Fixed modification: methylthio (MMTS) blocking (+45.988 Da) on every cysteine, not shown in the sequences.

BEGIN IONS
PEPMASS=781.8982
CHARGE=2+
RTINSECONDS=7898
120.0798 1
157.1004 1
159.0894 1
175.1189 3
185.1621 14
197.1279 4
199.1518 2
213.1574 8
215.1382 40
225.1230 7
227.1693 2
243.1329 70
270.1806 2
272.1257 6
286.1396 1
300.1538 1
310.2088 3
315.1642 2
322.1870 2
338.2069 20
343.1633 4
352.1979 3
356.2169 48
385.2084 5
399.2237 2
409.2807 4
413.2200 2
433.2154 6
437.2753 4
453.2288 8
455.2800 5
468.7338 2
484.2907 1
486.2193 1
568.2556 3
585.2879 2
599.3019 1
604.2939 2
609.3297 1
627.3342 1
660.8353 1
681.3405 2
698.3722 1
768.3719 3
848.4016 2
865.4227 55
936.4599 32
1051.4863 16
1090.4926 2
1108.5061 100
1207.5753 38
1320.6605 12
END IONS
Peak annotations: 1108.5061 -> y10, 243.1329 -> b2, 865.4227 -> y7, 356.2169 -> b3, 215.1382 -> a2, 1207.5753 -> y11, 936.4599 -> y8, 338.2069 -> b3-H2O, 1051.4863 -> y9, 1320.6605 -> y12, 453.2288 -> y3, 213.1574 -> internal LV, 225.1230 -> b2-H2O, 272.1257 -> internal VGD, 433.2154 -> y7^2+, 385.2084 -> internal LVGD, 437.2753 -> b4-H2O, 343.1633 -> internal VGDA, 768.3719 -> y6, 568.2556 -> y4, 175.1189 -> y1, 1090.4926 -> y10-H2O, 604.2939 -> y11^2+, 270.1806 -> internal LVG, 322.1870 -> y2, 848.4016 -> y7-NH3, 681.3405 -> y5, 468.7338 -> y8^2+, 609.3297 -> b6-H2O, 660.8353 -> y12^2+, 698.3722 -> b7, 627.3342 -> b6, 120.0798 -> immonium F
Putative peptide: Q(+0.98)ILVGDAPSLDMFR
Confidence: very strong, 99%
Monoisotopic mass: 1561.7810 Da | Bond coverage: 12 of 13 | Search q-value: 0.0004 | Measured neutral mass: 1561.782 Da | Order taken from the database: Q1-I2

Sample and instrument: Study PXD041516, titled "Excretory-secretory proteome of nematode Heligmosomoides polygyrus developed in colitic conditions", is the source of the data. The sample under study is from Heligmosomoides polygyrus bakeri. Sample conditions: material: excretory-secretory products; time: L4 stage (6 days post infection). The digest was prepared with trypsin. Mass spectrometer used: LTQ Orbitrap Elite.